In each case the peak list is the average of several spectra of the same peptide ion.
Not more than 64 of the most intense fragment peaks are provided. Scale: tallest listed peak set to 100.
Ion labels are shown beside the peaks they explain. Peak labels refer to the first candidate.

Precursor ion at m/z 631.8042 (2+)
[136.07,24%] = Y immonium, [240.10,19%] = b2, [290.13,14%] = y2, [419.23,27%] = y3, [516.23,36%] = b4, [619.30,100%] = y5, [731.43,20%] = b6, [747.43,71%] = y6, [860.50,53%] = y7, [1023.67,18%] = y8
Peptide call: Q(-17.03)QYLQSIEDR - 99%
Modified residues: cyclisation to pyroglutamate on Q1; Molecular formula: C54H83N15O20; Intensity explained: 100%; Bond coverage: 7 of 9; Source protein: Succinate dehydrogenase [ubiquinone] iron-sulfur subunit, mitochondrial (Sdhb, P21913); Taxon: Rattus norvegicus

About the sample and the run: The origin of the sample is Rattus norvegicus. Fragmented by CID. MS2 resolution: low (0.5 m/z tolerance).